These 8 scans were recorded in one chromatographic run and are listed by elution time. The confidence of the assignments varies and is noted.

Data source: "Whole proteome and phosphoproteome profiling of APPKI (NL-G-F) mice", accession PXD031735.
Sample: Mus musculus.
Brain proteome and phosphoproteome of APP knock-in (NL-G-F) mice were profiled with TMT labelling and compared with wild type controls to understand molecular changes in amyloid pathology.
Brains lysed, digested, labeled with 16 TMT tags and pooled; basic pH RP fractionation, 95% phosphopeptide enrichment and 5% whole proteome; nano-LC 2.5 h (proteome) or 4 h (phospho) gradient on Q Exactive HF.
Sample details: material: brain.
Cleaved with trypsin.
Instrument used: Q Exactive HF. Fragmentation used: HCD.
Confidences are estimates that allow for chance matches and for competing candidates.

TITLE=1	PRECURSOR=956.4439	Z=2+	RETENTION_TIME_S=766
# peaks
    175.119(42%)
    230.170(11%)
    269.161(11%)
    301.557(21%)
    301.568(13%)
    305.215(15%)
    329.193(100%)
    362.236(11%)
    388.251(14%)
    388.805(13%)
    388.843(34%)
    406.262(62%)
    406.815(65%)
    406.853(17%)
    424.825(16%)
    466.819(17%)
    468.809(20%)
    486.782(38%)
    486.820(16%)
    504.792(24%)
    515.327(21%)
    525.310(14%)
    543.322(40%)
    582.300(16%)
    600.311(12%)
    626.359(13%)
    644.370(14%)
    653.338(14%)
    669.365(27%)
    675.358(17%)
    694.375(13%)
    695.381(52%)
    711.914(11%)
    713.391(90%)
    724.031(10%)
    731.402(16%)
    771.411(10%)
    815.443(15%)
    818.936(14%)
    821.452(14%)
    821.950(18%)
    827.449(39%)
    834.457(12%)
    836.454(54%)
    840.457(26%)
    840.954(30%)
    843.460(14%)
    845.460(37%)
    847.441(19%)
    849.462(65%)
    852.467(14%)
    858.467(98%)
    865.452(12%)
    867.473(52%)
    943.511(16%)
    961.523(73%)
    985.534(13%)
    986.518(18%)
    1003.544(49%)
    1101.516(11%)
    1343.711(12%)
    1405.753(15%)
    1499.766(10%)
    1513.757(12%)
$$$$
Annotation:
y1 175.119
intact tag 305.215
y3 329.193
b1 406.262
a2 515.327
b2-H2O 525.310
b2 543.322
y6-H3PO4 582.300
b3-H2O 626.359
b3 644.370
y7-H3PO4 653.338
b4-H3PO4 713.391
y10-H3PO4 1003.544
y10 1101.516
Peptide call: [TMTpro]-THTS[Phospho]PPRAPSS[Phospho]PGR
Certainty: high
Lower-ranked matches: [TMTpro]-THTS[Phospho]PPRAPS[Phospho]SPGR, very low
The site of the modification is ambiguous.
Mods: a TMTpro tag on the N-terminus, phosphorylation on S4 and phosphorylation on S11; Calculated mass: 1910.8726 Da

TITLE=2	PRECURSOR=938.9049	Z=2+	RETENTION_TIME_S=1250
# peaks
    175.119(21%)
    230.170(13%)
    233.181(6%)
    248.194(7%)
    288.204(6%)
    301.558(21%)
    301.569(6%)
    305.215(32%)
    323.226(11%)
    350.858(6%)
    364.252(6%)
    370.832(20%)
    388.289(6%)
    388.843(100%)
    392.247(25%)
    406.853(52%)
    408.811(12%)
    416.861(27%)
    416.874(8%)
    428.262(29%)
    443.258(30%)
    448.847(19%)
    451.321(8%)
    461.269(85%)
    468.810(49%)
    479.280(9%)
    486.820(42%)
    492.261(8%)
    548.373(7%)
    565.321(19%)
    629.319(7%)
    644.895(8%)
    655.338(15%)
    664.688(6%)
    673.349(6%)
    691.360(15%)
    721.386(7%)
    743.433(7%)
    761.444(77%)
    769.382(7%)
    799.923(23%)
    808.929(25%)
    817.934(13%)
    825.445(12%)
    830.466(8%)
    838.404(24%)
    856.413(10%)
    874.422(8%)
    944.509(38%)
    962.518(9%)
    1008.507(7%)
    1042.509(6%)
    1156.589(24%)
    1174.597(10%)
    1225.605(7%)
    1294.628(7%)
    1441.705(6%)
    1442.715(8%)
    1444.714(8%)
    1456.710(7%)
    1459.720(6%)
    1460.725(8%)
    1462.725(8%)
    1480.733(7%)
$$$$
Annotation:
y1 175.119
y2 288.204
intact tag 305.215
a1 364.252
b1 392.247
y4-CH4SO 428.262
b2-H3PO4 461.269
y4 492.261
y5-CH4SO 565.321
y5 629.319
b4-H3PO4 673.349
y7-CH4SO 761.444
y7 825.445
y9-H3PO4 1008.507
Peptide call: [TMTpro]-SS[Phospho]PDNS[Phospho]PVHGM[Oxidation]LR
Certainty: very high
Lower-ranked matches: none found
Mods: a TMTpro tag on the N-terminus, phosphorylation on S2, phosphorylation on S6 and oxidation on M11; Calculated mass: 1875.7912 Da

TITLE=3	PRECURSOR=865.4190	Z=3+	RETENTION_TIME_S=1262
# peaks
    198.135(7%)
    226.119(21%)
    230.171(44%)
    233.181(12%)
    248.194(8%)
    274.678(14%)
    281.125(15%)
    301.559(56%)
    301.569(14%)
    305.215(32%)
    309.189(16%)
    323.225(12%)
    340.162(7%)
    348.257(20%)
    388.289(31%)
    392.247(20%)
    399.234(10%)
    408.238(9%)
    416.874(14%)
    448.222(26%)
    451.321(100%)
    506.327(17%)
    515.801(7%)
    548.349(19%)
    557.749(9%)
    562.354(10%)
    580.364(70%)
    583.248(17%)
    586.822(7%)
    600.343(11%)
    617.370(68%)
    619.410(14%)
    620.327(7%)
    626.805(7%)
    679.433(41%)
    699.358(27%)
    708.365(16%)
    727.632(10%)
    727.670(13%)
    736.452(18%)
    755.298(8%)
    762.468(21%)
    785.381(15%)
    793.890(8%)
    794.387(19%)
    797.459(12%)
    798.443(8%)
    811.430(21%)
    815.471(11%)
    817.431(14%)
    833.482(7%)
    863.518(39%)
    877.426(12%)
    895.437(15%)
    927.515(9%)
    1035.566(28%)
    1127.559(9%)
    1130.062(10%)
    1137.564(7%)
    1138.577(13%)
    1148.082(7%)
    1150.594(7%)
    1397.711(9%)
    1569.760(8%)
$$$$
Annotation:
internal PQ 226.119
b2^2+ 274.678
intact tag 305.215
b3-H3PO4^2+ 309.189
internal PQN 340.162
b1 392.247
b5-H3PO4^2+ 408.238
b5-H2O^2+ 448.222
y1 451.321
b2 548.349
y2-H2O 562.354
y2 580.364
internal PQNQD 583.248
b3-H3PO4 617.370
b8^2+ 626.805
y3 679.433
b10-H3PO4^2+ 699.358
y4-CH4SO 762.468
b12-H3PO4^2+ 785.381
b4-H2O 794.387
b5-H3PO4 815.471
y5-CH4SO 863.518
b5-H2O 895.437
y5 927.515
y7-CH4SO 1035.566
y8-CH4SO 1150.594
b10-H3PO4 1397.711
b12-H3PO4 1569.760
Peptide call: [TMTpro]-SRS[Phospho]PTPQNQDGDTM[Oxidation]VEK[TMTpro]
Certainty: very high
Lower-ranked matches: none found
Mods: a TMTpro tag on the N-terminus, phosphorylation on S3, oxidation on M14 and a TMTpro tag on K17; Calculated mass: 2593.2340 Da

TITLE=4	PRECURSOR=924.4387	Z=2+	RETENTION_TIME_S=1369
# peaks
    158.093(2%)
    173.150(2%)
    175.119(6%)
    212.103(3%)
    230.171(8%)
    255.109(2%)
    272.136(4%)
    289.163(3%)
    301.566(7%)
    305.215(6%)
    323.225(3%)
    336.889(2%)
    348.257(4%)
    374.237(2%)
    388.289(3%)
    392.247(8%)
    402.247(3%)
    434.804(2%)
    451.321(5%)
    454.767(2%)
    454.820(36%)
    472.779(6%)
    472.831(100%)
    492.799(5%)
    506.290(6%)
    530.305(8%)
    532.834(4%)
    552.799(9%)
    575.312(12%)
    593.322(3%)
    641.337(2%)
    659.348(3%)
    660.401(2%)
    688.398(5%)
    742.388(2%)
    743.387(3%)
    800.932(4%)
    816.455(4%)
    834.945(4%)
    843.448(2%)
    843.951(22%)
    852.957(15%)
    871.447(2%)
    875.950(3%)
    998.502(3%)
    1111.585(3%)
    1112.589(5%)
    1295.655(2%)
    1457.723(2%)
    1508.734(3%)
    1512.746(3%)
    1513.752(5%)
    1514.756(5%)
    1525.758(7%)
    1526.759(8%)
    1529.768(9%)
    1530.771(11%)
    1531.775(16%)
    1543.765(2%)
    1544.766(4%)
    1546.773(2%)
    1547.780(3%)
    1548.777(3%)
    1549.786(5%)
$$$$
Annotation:
y1-NH3 158.093
y1 175.119
y2-NH3 272.136
y2 289.163
intact tag 305.215
b1 392.247
y3 402.247
b2 506.290
y4 530.305
b3-H3PO4 575.312
y5-H2O 641.337
y5 659.348
b4-H3PO4 688.398
y6-CH4SO 742.388
b5-H3PO4 816.455
y8-CH4SO 998.502
y9-CH4SO 1111.585
y9-CH4SO iso1 1112.589
Peptide call: [TMTpro]-SNS[Phospho]IQQM[Oxidation]EQLNR
Certainty: high
Lower-ranked matches: none found
Mods: a TMTpro tag on the N-terminus, phosphorylation on S3 and oxidation on M7; Calculated mass: 1846.8569 Da

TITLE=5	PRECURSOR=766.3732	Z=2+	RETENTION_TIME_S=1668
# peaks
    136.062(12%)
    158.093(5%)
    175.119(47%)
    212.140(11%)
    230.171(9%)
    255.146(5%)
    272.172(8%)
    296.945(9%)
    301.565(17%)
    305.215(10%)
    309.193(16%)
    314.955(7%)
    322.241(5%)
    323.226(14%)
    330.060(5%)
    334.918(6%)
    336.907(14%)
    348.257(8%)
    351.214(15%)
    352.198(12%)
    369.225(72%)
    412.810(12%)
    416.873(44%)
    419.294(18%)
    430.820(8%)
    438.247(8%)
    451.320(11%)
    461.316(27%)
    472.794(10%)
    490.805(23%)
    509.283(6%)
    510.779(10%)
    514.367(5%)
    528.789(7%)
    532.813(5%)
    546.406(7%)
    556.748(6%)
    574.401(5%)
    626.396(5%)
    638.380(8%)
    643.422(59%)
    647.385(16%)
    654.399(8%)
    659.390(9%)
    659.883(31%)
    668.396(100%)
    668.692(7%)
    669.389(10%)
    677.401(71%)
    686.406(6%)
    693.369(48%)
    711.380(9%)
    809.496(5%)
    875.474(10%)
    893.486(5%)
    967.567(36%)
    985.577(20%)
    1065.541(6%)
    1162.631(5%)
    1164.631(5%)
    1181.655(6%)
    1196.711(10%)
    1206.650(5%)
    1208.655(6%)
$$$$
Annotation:
y1-NH3 158.093
y1 175.119
y2-NH3 255.146
y2 272.172
intact tag 305.215
y3-H2O 351.214
y3-NH3 352.198
y3 369.225
y4-H3PO4 438.247
b1 461.316
y5-H3PO4 509.283
a2 546.406
b2 574.401
b3-H3PO4 643.422
y7-H3PO4 693.369
b7-H3PO4 1065.541
Peptide call: [TMTpro]-RLS[Phospho]PSAS[Phospho]PPR
Certainty: high
Lower-ranked matches: [TMTpro]-RLS[Phospho]PS[Phospho]ASPPR, very low
The site of the modification is ambiguous.
Mods: a TMTpro tag on the N-terminus, phosphorylation on S3 and phosphorylation on S7; Calculated mass: 1530.7281 Da

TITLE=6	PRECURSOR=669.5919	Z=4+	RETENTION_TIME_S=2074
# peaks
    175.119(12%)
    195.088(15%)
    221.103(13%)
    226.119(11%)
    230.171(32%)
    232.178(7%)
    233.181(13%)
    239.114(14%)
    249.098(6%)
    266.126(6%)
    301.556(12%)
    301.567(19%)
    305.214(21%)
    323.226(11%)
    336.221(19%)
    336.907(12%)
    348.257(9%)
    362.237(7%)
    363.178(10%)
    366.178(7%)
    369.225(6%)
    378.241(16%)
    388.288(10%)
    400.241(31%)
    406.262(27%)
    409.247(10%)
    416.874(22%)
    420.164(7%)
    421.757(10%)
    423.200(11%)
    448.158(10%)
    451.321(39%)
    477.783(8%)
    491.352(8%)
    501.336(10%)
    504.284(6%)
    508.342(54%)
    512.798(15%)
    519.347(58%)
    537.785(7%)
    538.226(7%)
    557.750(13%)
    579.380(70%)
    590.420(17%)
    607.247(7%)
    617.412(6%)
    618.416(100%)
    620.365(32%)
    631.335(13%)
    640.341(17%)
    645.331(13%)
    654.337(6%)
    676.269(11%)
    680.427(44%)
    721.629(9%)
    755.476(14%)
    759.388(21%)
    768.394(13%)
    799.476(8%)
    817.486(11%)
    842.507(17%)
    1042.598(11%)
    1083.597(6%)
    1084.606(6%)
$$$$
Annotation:
internal GH 195.088
internal HT-H2O 221.103
internal PQ 226.119
internal HT 239.114
internal QH 266.126
intact tag 305.214
internal PQH 363.178
internal HID 366.178
b4^2+ 378.241
y5-H2O^2+ 400.241
b1 406.262
y5^2+ 409.247
b5^2+ 421.757
internal DGHI 423.200
y1 451.321
a2 491.352
b2-H2O 501.336
y2 508.342
y7-H2O^2+ 512.798
b2 519.347
y3 579.380
a3 590.420
b3 618.416
b10-H3PO4^2+ 654.337
y4 680.427
b4 755.476
b12-H3PO4^2+ 768.394
y5-H2O 799.476
y5 817.486
b5 842.507
y7 1042.598
Peptide call: [TMTpro]-TLVHSSS[Phospho]DGHIDPQHTAGK[TMTpro]
Certainty: low
Lower-ranked matches: [TMTpro]-TLVHSS[Phospho]SDGHIDPQHTAGK[TMTpro], low
The site of the modification is ambiguous.

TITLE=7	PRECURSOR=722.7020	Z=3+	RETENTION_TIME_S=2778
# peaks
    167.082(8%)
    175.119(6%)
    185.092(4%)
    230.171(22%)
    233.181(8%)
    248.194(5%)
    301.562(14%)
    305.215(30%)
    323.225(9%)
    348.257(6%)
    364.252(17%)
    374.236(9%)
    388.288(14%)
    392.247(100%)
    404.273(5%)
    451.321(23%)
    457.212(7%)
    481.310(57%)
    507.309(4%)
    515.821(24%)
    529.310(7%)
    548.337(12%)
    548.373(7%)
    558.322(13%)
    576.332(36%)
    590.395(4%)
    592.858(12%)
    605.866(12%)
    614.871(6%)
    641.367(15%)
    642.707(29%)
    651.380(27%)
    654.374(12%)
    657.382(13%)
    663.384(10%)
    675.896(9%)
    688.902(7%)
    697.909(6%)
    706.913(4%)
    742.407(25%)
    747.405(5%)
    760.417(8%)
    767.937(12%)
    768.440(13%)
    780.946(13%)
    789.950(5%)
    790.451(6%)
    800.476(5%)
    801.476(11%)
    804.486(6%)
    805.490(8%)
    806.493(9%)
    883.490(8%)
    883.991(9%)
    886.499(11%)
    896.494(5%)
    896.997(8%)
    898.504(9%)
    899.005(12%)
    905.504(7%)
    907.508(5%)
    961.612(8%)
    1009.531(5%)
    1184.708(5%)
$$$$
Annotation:
intact tag 305.215
a1 364.252
b1 392.247
y4^2+ 404.273
y1 451.321
y6^2+ 481.310
y7-H3PO4^2+ 515.821
a3 548.337
b3-H2O 558.322
b3 576.332
y2-NH3 590.395
y9-H3PO4^2+ 614.871
b5-H3PO4 742.407
y6 961.612
Peptide call: [TMTpro]-SPSPS[Phospho]PTS[Phospho]PGSLRK[TMTpro]
Certainty: moderate
Lower-ranked matches: [TMTpro]-SPS[Phospho]PSPTS[Phospho]PGSLRK[TMTpro], very low; [TMTpro]-SPSPSPT[Phospho]S[Phospho]PGSLRK[TMTpro], very low
The site of the modification is ambiguous.

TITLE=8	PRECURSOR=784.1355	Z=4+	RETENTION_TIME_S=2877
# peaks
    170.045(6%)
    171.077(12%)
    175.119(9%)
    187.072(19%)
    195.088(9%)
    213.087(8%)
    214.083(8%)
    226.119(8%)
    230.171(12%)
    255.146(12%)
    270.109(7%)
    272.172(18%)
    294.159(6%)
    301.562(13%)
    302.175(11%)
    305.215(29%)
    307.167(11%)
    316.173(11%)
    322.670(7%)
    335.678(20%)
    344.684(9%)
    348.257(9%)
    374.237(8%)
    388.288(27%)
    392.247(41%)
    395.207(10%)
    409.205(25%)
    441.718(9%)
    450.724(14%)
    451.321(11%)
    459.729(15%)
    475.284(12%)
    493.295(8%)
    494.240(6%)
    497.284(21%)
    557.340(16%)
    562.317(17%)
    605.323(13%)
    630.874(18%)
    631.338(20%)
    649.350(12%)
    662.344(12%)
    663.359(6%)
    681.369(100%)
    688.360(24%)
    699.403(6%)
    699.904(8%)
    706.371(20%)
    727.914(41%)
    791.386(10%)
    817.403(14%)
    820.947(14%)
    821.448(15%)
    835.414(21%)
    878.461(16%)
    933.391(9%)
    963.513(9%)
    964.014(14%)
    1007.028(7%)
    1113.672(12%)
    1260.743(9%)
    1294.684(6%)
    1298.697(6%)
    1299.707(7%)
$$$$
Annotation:
y1 175.119
internal GE 187.072
internal GH 195.088
internal PQ 226.119
y2-NH3 255.146
y2 272.172
intact tag 305.215
b1 392.247
b2-H2O 475.284
b2 493.295
y4 497.284
y7^2+ 557.340
b3-H3PO4 562.317
y8^2+ 630.874
b4-H3PO4 649.350
y6-H2O 663.359
y6 681.369
y9^2+ 699.403
y9^2+ iso1 699.904
b5-H3PO4 706.371
y10^2+ 727.914
y12^2+ 820.947
y12^2+ iso1 821.448
b6-H3PO4 835.414
y13^2+ 878.461
b6 933.391
y15^2+ 963.513
y15^2+ iso1 964.014
y16^2+ 1007.028
y7 1113.672
y8 1260.743
Peptide call: [TMTpro]-STS[Phospho]SGETSSGLDADGHFK[TMTpro]PSPQPR
Certainty: moderate
Lower-ranked matches: [TMTpro]-STSS[Phospho]GETSSGLDADGHFK[TMTpro]PSPQPR, very low
The site of the modification is ambiguous.